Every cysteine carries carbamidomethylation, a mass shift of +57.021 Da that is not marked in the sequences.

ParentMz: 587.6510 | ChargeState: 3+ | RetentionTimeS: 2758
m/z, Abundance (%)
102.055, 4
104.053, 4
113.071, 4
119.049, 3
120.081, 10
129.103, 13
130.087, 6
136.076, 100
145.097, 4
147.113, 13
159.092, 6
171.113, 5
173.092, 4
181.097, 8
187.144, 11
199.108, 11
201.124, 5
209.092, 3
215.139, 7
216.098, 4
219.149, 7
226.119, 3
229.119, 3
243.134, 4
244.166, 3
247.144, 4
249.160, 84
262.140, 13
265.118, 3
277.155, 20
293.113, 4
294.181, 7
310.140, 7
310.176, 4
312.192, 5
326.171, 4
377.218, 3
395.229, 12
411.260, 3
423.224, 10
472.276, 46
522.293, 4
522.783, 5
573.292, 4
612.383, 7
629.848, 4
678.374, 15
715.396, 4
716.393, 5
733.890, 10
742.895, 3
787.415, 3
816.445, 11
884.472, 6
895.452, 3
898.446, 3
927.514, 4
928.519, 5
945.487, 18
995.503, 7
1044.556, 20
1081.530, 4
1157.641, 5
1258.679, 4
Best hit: YIEPTIVETKDPLDK, firm, 99%
PTMs: none
Elemental formula: C80H129N17O27
Theoretical neutral mass: 1759.9244 Da
Explained intensity: 75%
Source protein: Multifunctional fusion protein (LOC116293545, A0A6P8HW32)
Measured neutral mass: 1759.931 Da
Cleavage: one end was not made by the enzyme
Marked peaks:
ion	m/z
y1	147.113
y2	262.140
y4	472.276
y6	715.396
y9	1044.556
y9^2	522.783
y10	1157.641
y11	1258.679
y11^2	629.848
y12^2	678.374
y13^2	742.895
b2	277.155
b7	816.445
b8	945.487
y1-H2O	129.103
y1-NH3	130.087
y13-H2O^2	733.890
a2	249.160
internal-PT-CO	171.113
internal-PT-H2O	181.097
internal-TI-CO	187.144
internal-PT	199.108
internal-VE-CO	201.124
internal-TI	215.139
internal-VE	229.119
internal-IE	243.134
internal-PTI-H2O	294.181
internal-PTI	312.192
internal-DPL	326.171
internal-PTIV	411.260
imm(E)	102.055
imm(Y)	136.076

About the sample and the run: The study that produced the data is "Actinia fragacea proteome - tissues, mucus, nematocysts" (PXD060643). Sample organism: Actinia fragacea. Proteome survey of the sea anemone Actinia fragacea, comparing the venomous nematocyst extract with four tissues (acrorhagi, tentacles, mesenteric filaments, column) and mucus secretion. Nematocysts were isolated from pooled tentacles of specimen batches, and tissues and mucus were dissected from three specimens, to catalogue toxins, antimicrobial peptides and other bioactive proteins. Sample conditions: extract: SDT buffer protein extract, trypsin digest. Digestion: trypsin. Acquired on Q Exactive HF with HCD.